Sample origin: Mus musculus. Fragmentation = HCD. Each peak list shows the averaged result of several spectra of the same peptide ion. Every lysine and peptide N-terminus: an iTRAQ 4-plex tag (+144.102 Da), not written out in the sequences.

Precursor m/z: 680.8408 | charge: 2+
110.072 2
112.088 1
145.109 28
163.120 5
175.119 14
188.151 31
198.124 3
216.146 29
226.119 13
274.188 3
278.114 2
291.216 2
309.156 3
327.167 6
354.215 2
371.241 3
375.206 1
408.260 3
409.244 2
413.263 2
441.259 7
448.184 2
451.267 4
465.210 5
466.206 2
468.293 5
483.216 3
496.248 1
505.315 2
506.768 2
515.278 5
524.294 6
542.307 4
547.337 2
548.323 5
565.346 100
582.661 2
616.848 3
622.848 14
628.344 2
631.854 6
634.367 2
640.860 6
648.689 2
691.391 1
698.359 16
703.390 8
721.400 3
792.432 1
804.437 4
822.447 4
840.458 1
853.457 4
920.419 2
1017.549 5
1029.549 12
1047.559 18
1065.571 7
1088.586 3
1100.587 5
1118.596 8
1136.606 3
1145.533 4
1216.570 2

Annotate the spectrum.
y5: 565.346
a1: 188.151
b1: 216.146
tag ion: 145.109
y10-H3PO4: 1047.559
b6-H3PO4: 698.359
y1: 175.119
internal-PQ: 226.119
b3: 441.259
internal-PQT: 327.167
p-H3PO4++: 631.854
b4-H2O: 524.294
y4: 468.293
y5-NH3: 548.323
y4-NH3: 451.267
y8-H3PO4: 822.447
b4: 542.307
y10: 1145.533
y3: 371.241
y7-H3PO4: 721.400
y2: 274.188
b10-H3PO4: 1088.586
internal-PQT-H2O: 309.156
internal-PQ-CO: 198.124
a3: 413.263
y6-H3PO4: 634.367
y3-NH3: 354.215
y8: 920.419
imm. R-NH3: 112.088

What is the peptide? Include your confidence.
APQTSS[Phospho]PPPVR, 0.95

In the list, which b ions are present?
b1, b3 and b4.

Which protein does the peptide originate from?
Serine/arginine repetitive matrix protein 1 (Srrm1, Q52KI8), residues 709 to 719.